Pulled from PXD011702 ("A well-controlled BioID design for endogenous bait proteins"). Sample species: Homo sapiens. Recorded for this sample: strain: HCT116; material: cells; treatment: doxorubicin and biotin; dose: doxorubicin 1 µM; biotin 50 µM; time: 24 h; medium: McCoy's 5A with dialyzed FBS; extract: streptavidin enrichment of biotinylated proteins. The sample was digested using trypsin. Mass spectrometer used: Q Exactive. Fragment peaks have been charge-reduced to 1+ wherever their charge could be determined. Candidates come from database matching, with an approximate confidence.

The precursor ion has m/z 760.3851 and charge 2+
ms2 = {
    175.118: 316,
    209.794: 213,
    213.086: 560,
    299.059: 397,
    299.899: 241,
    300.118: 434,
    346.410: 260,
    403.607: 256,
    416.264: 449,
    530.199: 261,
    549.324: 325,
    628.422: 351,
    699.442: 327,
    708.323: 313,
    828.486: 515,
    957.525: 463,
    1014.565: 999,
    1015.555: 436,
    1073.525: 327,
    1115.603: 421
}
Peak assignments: 175.118 [y1 +R], 416.264 [y4 +AAV], 628.422 [y6 +LV], 699.442 [y7 +A], 828.486 [y8 +E], 957.525 [y9 +E], 1014.565 [y10 +G], 1115.603 [y11 +T], 213.086 [b2-H2O], 300.118 [b3-H2O]
Peptide: ETSSTGEEALVAAVR
Confidence in the match: 99%
Bonds covered: 8 of 14 | Precursor neutral mass: 1518.756 Da | Residues whose order the peaks leave open: E1-S4, L10-V11, A12-V14